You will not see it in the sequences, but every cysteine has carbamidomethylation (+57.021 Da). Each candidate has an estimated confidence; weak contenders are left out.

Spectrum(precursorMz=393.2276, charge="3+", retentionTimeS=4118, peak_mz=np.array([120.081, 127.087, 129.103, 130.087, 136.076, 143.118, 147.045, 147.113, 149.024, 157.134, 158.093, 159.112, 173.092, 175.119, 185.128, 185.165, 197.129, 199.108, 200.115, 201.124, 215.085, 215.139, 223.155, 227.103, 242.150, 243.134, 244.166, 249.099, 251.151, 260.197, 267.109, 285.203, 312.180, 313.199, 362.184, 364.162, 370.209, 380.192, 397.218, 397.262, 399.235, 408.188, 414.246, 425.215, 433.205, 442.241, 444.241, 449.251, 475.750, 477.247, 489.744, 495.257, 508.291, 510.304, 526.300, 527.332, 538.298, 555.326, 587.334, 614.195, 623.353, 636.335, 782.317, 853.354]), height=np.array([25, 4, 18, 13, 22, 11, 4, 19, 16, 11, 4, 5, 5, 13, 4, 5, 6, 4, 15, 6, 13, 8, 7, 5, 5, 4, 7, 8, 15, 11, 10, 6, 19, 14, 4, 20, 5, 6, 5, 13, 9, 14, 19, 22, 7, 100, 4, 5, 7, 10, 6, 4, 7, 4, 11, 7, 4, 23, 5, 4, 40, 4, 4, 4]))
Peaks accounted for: 147.113 [y1 +K]; 260.197 [y2 +L]; 526.300 [y4 +EH]; 623.353 [y5 +P]; 312.180 [y5(2+)]; 200.115 [b1 +[+43.0058]-R]; 313.199 [b2 +L]; 442.241 [b3 +E]; 555.326 [b4 +L]; 129.103 [y1-H2O]; 130.087 [y1-NH3]; 508.291 [y4-H2O]; 425.215 [b3-NH3]; 538.298 [b4-NH3]; 285.203 [a2]; 414.246 [a3]; 527.332 [a4]; 199.108 [int(PE-CO)]; 215.139 [int(LE-CO)]; 223.155 [int(HL-CO)]; 227.103 [int(PE)]; 243.134 [int(LE)]; 249.099 [int(EH-H2O)]; 251.151 [int(HL)]; 267.109 [int(EH)]; 362.184 [int(EHL-H2O)]; 364.162 [int(PEH)]; 380.192 [int(EHL)]; 477.247 [int(LPEH)]
Suggested sequence: [+43.0058]-RLELPEHLK
Estimated confidence: 99%
Calculated mass: 1176.6615 Da | Share of listed intensity explained: 63% | From protein: Riboflavin kinase (RFK, Q969G6) | Protein positions: 129-137 | Neutral mass: 1176.661 Da | Residues whose order the peaks leave open: E6-H7

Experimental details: Source species: Homo sapiens. Experimental condition: run type: fraction series; strain: HEK293; material: cells; dose: 250 µg peptide; fraction: 03. The digesting enzyme was trypsin. The experiment used HCD for fragmentation.